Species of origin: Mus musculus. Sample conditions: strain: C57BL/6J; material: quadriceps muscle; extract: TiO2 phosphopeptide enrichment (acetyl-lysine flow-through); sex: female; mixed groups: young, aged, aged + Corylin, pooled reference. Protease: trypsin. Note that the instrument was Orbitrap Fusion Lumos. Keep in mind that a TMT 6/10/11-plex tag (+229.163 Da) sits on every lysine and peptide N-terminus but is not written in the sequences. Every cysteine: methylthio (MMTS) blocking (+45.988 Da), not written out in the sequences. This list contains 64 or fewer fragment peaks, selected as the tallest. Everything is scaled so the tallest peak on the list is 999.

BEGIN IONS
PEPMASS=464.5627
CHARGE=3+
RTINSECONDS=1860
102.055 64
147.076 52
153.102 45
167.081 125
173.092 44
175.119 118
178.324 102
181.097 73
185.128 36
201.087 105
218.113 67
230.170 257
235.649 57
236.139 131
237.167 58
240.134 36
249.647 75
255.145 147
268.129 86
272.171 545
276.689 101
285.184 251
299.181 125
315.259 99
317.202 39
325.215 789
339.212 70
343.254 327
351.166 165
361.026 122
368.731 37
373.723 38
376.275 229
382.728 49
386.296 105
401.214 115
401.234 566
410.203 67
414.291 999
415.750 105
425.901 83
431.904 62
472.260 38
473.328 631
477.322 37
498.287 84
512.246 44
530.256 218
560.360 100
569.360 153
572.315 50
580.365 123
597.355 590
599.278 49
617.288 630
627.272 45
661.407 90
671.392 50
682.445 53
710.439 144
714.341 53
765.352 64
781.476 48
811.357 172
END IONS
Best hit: LAPS[+79.9663]PSEEPR
Confidence in the match: confident, 99%
Modified residues: phosphorylation on S4 | Molecular formula: C54[13C]4H96N14[15N]O22P | Precursor mass error: -2.4 ppm | Explained intensity: 39% | From protein: LIM domain only 7 (Lmo7, A0AAQ4VMW3) | Location: 819-828 | Residues whose order the peaks leave open: P3-S4
Fragment assignments: y1 (175.119); y2 (272.171); y3 (401.214); y4 (530.256); y5 (617.288); y6 (714.341); b1 (343.254); b2 (414.291); y2-NH3 (255.145); y4-H2O (512.246); y5-H2O (599.278); b4-H3PO4 (580.365); a1 (315.259); a2 (386.296); parent-H3PO4+++ (431.904); E immonium (102.055); whole tag (230.170)